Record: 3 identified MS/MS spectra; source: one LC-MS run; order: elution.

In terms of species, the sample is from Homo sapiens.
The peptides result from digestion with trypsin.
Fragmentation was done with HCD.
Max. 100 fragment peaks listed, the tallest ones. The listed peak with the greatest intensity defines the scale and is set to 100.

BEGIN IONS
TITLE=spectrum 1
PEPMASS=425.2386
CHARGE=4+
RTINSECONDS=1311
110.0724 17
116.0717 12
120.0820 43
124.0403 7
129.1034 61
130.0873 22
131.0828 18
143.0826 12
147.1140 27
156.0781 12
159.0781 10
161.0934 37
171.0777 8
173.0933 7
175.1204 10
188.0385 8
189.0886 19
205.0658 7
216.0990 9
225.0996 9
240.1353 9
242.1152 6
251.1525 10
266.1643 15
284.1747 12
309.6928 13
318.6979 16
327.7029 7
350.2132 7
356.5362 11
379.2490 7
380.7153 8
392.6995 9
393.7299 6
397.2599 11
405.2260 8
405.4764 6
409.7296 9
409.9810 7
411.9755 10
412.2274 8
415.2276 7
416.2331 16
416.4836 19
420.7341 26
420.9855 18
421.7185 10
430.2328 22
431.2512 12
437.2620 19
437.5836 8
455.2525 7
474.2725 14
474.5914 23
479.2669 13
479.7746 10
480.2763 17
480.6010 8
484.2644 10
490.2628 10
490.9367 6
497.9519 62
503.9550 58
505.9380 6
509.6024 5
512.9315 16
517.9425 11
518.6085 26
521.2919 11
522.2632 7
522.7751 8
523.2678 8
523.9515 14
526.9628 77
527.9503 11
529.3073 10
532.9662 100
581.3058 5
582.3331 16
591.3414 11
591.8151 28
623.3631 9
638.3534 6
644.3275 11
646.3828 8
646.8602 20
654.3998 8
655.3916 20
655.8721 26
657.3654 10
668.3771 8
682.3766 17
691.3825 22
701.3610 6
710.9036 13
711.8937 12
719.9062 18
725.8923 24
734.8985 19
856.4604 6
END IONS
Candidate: TSAEKREIEEKLHK (0.99)
Protein: ADP-ribose pyrophosphatase, mitochondrial (NUDT9, Q9BW91); Organism: Homo sapiens
What each peak is:
| m/z | ion |
|---|---|
| 110.0724 | immonium H |
| 129.1034 | y1-H2O |
| 130.0873 | y1-NH3 |
| 147.1140 | y1 |
| 161.0934 | a2 |
| 171.0777 | b2-H2O |
| 189.0886 | b2 |
| 242.1152 | b3-H2O |
| 266.1643 | y2-H2O |
| 284.1747 | y2 |
| 318.6979 | y5-H2O^2+ |
| 327.7029 | y5^2+ |
| 379.2490 | y3-H2O |
| 397.2599 | y3 |
| 420.7341 | prec-H2O^4+ |
| 420.9855 | prec-NH3^4+ |
| 437.2620 | y10^3+ |
| 480.2763 | y11^3+ |
| 503.9550 | y12^3+ |
| 517.9425 | b13^3+ |
| 522.7751 | b9^2+ |
| 532.9662 | y13^3+ |
| 582.3331 | y9-H2O^2+ |
| 591.3414 | y9^2+ |
| 646.3828 | y10-H2O^2+ |
| 654.3998 | y5 |
| 655.3916 | y10^2+ |
| 710.9036 | y11-H2O^2+ |
| 719.9062 | y11^2+ |

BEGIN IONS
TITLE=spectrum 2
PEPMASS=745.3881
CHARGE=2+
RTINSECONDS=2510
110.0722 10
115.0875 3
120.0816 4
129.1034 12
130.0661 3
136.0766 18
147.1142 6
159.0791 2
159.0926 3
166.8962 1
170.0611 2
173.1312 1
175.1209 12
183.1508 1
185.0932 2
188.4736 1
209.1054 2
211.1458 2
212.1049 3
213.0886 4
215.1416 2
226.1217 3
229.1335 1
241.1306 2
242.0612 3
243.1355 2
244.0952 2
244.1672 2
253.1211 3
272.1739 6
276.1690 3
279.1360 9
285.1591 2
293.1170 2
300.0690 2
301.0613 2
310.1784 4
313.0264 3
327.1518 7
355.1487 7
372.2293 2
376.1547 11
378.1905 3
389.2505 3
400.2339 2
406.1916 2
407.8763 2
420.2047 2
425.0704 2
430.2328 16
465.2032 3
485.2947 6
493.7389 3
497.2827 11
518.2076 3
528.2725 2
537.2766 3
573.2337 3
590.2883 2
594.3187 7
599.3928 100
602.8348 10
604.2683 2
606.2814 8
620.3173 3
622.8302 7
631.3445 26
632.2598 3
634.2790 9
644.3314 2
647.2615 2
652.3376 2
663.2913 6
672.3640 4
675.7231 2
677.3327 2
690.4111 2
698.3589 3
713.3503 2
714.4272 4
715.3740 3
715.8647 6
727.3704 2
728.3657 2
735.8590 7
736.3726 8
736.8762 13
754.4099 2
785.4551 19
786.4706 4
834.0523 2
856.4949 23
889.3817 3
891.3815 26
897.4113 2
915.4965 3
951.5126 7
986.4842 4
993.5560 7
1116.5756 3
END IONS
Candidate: [Acetyl]-WGPNHAADPIITR (0.99)
Protein: ADP-ribose pyrophosphatase, mitochondrial (NUDT9, Q9BW91); Organism: Homo sapiens
What each peak is:
| m/z | ion |
|---|---|
| 110.0722 | immonium H |
| 159.0926 | immonium W |
| 175.1209 | y1 |
| 183.1508 | PI-CO internal |
| 185.0932 | DP-CO internal |
| 209.1054 | HA internal |
| 211.1458 | PI internal |
| 212.1049 | PN internal |
| 213.0886 | DP internal |
| 215.1416 | IT internal |
| 276.1690 | y2 |
| 372.2293 | y3-NH3 |
| 389.2505 | y3 |
| 420.2047 | PNHA internal |
| 497.2827 | y9^2+ |
| 594.3187 | y11-NH3^2+ |
| 599.3928 | y5 |
| 602.8348 | y11^2+ |
| 606.2814 | a5 |
| 622.8302 | y12-NH3^2+ |
| 631.3445 | y12^2+ |
| 634.2790 | b5 |
| 714.4272 | y6 |
| 736.3726 | prec-H2O^2+ |
| 736.8762 | prec-NH3^2+ |
| 785.4551 | y7 |
| 856.4949 | y8 |
| 891.3815 | b8 |
| 993.5560 | y9 |

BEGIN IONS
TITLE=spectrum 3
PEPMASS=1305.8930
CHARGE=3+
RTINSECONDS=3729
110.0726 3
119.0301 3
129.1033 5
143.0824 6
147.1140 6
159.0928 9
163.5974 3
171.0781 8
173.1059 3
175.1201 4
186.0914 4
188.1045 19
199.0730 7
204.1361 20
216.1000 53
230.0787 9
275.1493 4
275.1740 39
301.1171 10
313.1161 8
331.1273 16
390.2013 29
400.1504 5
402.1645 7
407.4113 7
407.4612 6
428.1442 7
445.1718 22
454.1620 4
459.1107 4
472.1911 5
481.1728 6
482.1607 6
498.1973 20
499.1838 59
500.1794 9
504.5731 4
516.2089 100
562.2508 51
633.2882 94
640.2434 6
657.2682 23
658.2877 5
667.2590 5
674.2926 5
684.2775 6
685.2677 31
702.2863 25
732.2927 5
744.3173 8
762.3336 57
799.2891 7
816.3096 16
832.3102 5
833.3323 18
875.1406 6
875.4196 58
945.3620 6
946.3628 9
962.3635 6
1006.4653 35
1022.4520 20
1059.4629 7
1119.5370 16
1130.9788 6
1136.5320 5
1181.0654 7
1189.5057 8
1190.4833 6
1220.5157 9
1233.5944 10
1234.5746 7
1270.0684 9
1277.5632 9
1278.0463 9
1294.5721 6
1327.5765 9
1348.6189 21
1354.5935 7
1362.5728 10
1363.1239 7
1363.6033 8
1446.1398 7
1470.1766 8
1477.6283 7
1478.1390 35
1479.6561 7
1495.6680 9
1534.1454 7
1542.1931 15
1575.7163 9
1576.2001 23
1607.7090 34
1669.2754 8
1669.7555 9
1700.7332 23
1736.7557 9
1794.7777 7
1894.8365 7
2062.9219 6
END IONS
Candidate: NTDNAWMETEAVNYHDETGEIM[Oxidation]DNLMLEAGDDAGK (0.99)
Protein: ADP-ribose pyrophosphatase, mitochondrial (NUDT9, Q9BW91); Organism: Homo sapiens
What each peak is:
| m/z | ion |
|---|---|
| 110.0726 | immonium H |
| 129.1033 | y1-H2O |
| 147.1140 | y1 |
| 159.0928 | immonium W |
| 188.1045 | a2 |
| 199.0730 | b2-NH3 |
| 204.1361 | y2 |
| 216.1000 | b2 |
| 230.0787 | DN internal |
| 275.1740 | y3 |
| 301.1171 | DNA internal |
| 313.1161 | b3-H2O |
| 331.1273 | b3 |
| 390.2013 | y4 |
| 402.1645 | TDNA internal |
| 428.1442 | b4-NH3 |
| 445.1718 | b4 |
| 498.1973 | b5-H2O |
| 499.1838 | b5-NH3 |
| 516.2089 | b5 |
| 562.2508 | y6 |
| 633.2882 | y7 |
| 674.2926 | a6 |
| 684.2775 | b6-H2O |
| 685.2677 | b6-NH3 |
| 702.2863 | b6 |
| 744.3173 | y8-H2O |
| 762.3336 | y8 |
| 816.3096 | b7-NH3 |
| 833.3323 | b7 |
| 875.4196 | y9 |
| 962.3635 | b8 |
| 1006.4653 | y10 |
| 1119.5370 | y11 |
| 1220.5157 | y22^2+ |
| 1233.5944 | y12 |
| 1277.5632 | y23^2+ |
| 1348.6189 | y13 |
| 1362.5728 | b12 |
| 1495.6680 | y14 |
| 1607.7090 | y29^2+ |
| 1700.7332 | y30^2+ |